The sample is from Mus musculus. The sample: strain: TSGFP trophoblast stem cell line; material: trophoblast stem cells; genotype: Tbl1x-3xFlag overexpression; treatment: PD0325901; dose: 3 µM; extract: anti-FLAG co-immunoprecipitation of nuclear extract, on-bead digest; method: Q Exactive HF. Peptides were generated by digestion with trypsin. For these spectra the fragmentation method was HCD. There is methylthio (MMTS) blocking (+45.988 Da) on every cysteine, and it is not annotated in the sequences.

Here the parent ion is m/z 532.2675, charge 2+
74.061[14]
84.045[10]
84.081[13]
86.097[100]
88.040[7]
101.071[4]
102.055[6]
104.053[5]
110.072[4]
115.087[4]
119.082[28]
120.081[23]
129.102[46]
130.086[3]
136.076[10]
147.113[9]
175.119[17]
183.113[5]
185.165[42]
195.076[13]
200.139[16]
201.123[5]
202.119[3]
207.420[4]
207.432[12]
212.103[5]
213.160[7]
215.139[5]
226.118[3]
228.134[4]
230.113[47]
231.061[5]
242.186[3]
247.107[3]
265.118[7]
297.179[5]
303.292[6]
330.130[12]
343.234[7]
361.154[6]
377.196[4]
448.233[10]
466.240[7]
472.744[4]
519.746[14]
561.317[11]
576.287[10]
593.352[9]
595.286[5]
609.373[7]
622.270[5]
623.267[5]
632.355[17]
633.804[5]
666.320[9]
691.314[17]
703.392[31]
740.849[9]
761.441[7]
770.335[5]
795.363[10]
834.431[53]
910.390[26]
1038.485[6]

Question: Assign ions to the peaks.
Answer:
ion	m/z
y1 +R	175.12
y3 +AM	377.20
y4 +A	448.23
y5 +L	561.32
y6 +A	632.36
y7 +A	703.39
y8 +M	834.43
b2 +TQ	230.11
b3 +M	361.15
b2-H2O	212.10
a1	74.06
a2	202.12
Q-NH3 immonium	84.05
L/I immonium	86.10
Q immonium	101.07
M immonium	104.05

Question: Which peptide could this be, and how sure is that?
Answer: TQMAALAAMR - probable
Likely also present: IVDDLKDEAEQYR, charge 3, m/z 531.93; its peaks: b2 213.16, y3 466.24, y4 595.29, y5 666.32, y6 795.36, y7 910.39, y8 1038.49